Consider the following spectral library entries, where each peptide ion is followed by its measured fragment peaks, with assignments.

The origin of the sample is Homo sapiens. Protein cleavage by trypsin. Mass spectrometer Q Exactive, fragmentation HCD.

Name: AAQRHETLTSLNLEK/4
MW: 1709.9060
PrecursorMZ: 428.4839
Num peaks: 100
101.071 11 imm Q
102.055 10 imm E
110.071 7 imm H
115.087 7 a2
120.081 44
127.050 8
129.066 6
129.102 36 y1-H2O
130.086 20 y1-NH3
133.061 19
136.075 6
143.081 6 b2
145.060 4
147.113 31 y1
155.118 5
171.076 8
173.128 9 int(SL-CO)
175.119 6
183.113 8 int(SL-H2O)
187.144 6 int(TL-CO)
200.139 18 int(LN-CO)
201.123 5 int(SL)
205.097 4
211.107 6
215.139 10 int(TL)
216.098 4
226.082 4
226.119 4
227.066 9
228.134 20 int(LN)
232.140 3
235.118 6
237.123 5
240.134 9
244.092 49
258.145 34 y2-H2O
261.156 7
268.656 5
276.155 25 y2
282.653 6 b5++
293.831 5
296.196 3
298.140 4
333.177 6
343.161 9
345.224 6
347.174 24 b6++
357.177 7 int(NLE)
359.524 6
362.179 5
372.678 4
374.695 7
375.190 5
375.683 9
382.213 4
383.701 7
388.693 34 b7-H2O++
389.238 24 y3
392.195 4
397.698 100 b7++
416.261 26
418.231 5
431.237 12
432.229 7
440.242 29
445.235 21 b8-H2O++
454.240 35 b8++
460.240 4
468.245 4
482.751 6
486.255 34 y4-NH3
495.758 65 b9-H2O++
503.281 63 y4
504.763 16 b9++
505.257 7
514.248 4
515.329 52
517.262 12
520.255 10
521.258 12
525.775 4
526.267 7
530.269 52
539.274 36 b10-H2O++
548.279 22 b10++
564.299 12 b5
599.338 7 y5-NH3
614.331 5
614.397 52
616.364 7 y5
631.286 3
632.286 4
647.295 3
686.368 6 y6-NH3
693.342 16 b6
703.397 6 y6
776.379 8 b7-H2O
794.388 17 b7
879.478 5 a8
907.472 10 b8
Assignment confidence: very high

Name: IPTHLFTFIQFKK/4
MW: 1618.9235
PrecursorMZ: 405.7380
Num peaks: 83
101.071 9 imm Q
102.447 2
103.953 2
110.071 18 imm H
120.081 100 imm F
120.086 3
129.102 53 y1-H2O
130.086 10 y1-NH3
145.097 5
147.112 12 y1
171.112 9
173.092 4
173.121 3
173.128 52
187.144 11
197.128 3
201.123 13
201.225 2
215.139 5
221.128 9
223.155 3
229.249 2
230.127 2
233.164 4
239.114 4
242.149 8
242.186 3
249.122 4
251.150 5
258.123 3
267.157 4 y4-NH3++
268.165 8
275.208 18 y2
276.170 17
284.664 13
286.175 3
303.885 7
318.155 9 int(PTH-H2O)
336.166 16 int(PTH)
340.181 11
349.186 5
352.197 4 int(THL)
380.191 3
386.217 3
388.289 2
399.715 2
408.722 3
422.275 22 y3
447.365 2
449.250 17 b4
450.795 5
456.269 4 y7++
507.337 5
532.323 13 y4-H2O
533.305 22 y4-NH3
550.335 27 y4
578.500 2
596.318 9 int(PTHLF)
605.498 2
615.416 21
643.417 3
655.379 3
663.416 23 y5
679.354 19
697.362 15 int(PTHLFT)
728.499 9
775.847 2
792.439 3 b7-H2O
799.536 11
800.410 3
810.488 16 y6
816.435 5
826.418 14
844.434 15
900.581 8
904.326 3
911.530 12 y7
957.526 2 b8
958.524 2 b8 isotope
1058.602 5 y8
1059.591 4
1172.684 3
1487.819 2
Assignment confidence: very high

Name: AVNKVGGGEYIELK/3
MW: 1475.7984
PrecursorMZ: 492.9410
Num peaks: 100
101.017 16
102.055 8 imm E
110.071 2
129.102 46 y1-H2O
130.086 7 y1-NH3
136.076 17 imm Y
143.118 100 a2
146.038 9
147.113 15 y1
158.092 3
171.113 21 b2
173.128 4
175.119 15
184.108 7
187.072 3
198.033 5
198.124 5 b4-H2O++
201.123 3
209.092 21
215.060 22
225.134 4
226.119 25
243.055 38
243.133 4
243.145 22
246.156 3
249.160 5
256.166 4
260.197 22 y2
277.155 3
282.065 4
288.203 3
289.162 3
300.076 30
307.176 6
324.203 7
325.187 6
328.198 3
342.214 23 int(VNK)
345.224 23
354.123 51
371.149 15
371.229 11 y3-H2O
372.502 3
382.118 11
388.230 7
389.239 13 y3
399.144 15
399.236 2 int(NKVG)
406.197 5 int(EYI)
441.282 3 int(VNKV)
456.257 4
464.177 4
474.267 27
484.243 5
484.734 11
501.315 3
502.323 14 y4
512.228 4
513.276 2
516.263 4
530.728 4
539.319 3
549.265 3
563.246 3
569.337 2 b6
570.325 2
577.263 3
580.310 6
587.350 83
596.831 6 y11++
601.824 4
603.308 4
614.324 3
642.319 6
645.340 5 y12-NH3++
653.853 8 y12++
665.386 15 y5
680.369 4
686.419 13
698.291 2
706.302 5
743.440 58
805.376 6
812.422 3 b9
819.389 4
822.446 7
823.438 3
840.459 2
851.452 3 y7
857.482 5
868.451 4
908.471 7 y8
918.458 3
947.482 3 y9-H2O
965.492 56 y9
975.487 2 b10
1046.550 3 y10-H2O
1047.507 4
1064.561 37 y10
Assignment confidence: very high

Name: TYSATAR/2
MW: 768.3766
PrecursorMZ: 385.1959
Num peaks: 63
101.071 8
102.055 1
107.049 1
110.071 6
112.087 1 imm R-NH3
113.071 1
115.087 1
120.081 2
126.314 1
129.102 3
131.081 1 int(SA-CO)
136.075 21 imm Y
147.112 2
154.050 2
158.092 4 y1-NH3
159.076 2 int(SA)
173.092 2 int(AT)
174.091 2
175.119 15 y1
176.107 1
192.102 7
193.097 6
201.123 2
208.204 1
219.113 2
223.108 1 int(YS-CO)
229.129 4 y2-NH3
237.123 87 a2
239.114 1
239.150 1
242.113 1 int(SAT-H2O)
246.156 2 y2
251.102 1 int(YS)
252.109 2
260.124 2 int(SAT)
265.118 6 b2
270.657 3
288.203 1
313.150 2
326.172 1
330.177 4 y3-NH3
334.139 1 b3-H2O
347.203 6 y3
375.234 1
402.245 2
403.248 2
418.240 11 y4
461.247 2
470.235 2
475.261 1
487.261 4 y5-H2O
488.244 3 y5-NH3
505.272 100 y5
515.256 4
523.262 1
524.220 1
535.264 3
539.304 1
540.306 4
592.282 1
650.325 3 y6-H2O
668.335 9 y6
671.287 1
Assignment confidence: very high